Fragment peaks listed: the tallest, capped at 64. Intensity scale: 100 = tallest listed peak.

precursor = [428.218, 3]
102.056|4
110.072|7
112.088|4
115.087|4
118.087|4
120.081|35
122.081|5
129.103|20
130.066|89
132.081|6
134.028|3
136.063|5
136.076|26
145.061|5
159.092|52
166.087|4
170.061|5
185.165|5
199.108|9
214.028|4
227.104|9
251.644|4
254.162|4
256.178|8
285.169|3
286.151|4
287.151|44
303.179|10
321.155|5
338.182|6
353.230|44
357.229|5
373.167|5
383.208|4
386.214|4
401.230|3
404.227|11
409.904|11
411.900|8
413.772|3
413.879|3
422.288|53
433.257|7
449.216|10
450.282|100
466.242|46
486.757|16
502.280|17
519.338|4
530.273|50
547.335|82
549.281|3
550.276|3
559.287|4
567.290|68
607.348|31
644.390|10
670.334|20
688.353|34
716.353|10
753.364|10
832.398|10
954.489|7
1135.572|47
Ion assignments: y2 338.182 | y3 466.242 | y4 567.290 | y5 753.364 | y8 1135.572 | b3 401.230 | b4 530.273 | b5 716.353 | y2-NH3 321.155 | y3-NH3 449.216 | y4-H2O 549.281 | y8-H2O^2 559.287 | b2-NH3 287.151 | a4 502.280 | internal TQR 386.214 | immonium E 102.056 | immonium R-NH3 112.088 | immonium F 120.081 | immonium Y 136.076 | immonium W 159.092
Leading candidate: FRPEWTQRY
Confidence: 99%
Explained intensity: 39% | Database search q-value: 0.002 | Protein match: EPM2A-interacting protein 1 (EPM2AIP1, Q7L775) | Protein positions: 18-26 | Precursor neutral mass: 1281.632 Da

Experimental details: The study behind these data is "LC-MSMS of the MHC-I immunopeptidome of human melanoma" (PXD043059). The sample analysed here came from Homo sapiens. Sample details: extract: MHC class I immunoprecipitated peptides. Keep in mind that nobody digested this sample with a protease before measuring it. Which instrument? orbitrap.